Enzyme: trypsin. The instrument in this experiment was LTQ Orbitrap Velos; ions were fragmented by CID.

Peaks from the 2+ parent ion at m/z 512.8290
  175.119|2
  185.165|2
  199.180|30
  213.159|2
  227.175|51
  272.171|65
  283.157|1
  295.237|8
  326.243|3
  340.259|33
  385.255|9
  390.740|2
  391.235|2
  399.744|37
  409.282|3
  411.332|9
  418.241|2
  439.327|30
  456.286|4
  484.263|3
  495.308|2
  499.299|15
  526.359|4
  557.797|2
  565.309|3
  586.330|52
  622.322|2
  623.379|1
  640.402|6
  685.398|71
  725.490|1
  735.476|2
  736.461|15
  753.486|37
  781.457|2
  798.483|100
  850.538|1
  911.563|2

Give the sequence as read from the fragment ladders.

From precursor m/z 512.8290 and charge 2+, the neutral mass comes to 1023.643 Da.

y ions, from the C-terminus, starting at water plus a proton (19.018):
y1 175.119: +156.101 = R
y2 272.171: +97.052 = P
y3 385.255: +113.084 = L/I
y4 499.299: +114.044 = N
y5 586.330: +87.031 = S
y6 685.398: +99.068 = V
y7 798.483: +113.085 = L/I
y8 911.563: +113.080 = L/I
End of the y ladder to MH+: 113.09 = L/I

b-ion ladder, read starting at the N-terminus, from a single proton (1.007):
b2 227.175: +226.168 = possibly L/I + L/I
b3 340.259: +113.084 = L/I
b4 439.327: +99.068 = V
b5 526.359: +87.032 = S
b6 640.402: +114.043 = N
b7 753.486: +113.084 = L/I
b8 850.538: +97.052 = P
Difference between MH+ less water and the last b ion: 156.10 = R

The peptide in the match is ILIVSNIPR, at 1023.644 Da by calculation. The mass differences alone cannot distinguish L from I.

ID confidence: confident
Fragment annotation: y7 (798.483) | y6 (685.398) | y2 (272.171) | y5 (586.330) | b2 (227.175) | y7²⁺ (399.744) | b7 (753.486) | b3 (340.259) | a2 (199.180) | b4 (439.327) | y4 (499.299) | b7-NH3 (736.461) | a4 (411.332) | y3 (385.255) | b6 (640.402) | y8²⁺ (456.286) | b5 (526.359) | int LIV (326.243) | y7-H2O²⁺ (390.740) | y8 (911.563) | int IV (213.159) | b7-H2O (735.476) | int IV-CO (185.165) | y7-NH3 (781.457) | y1 (175.119) | y7-NH3²⁺ (391.235) | b6-NH3 (623.379) | b8 (850.538) | a7 (725.490)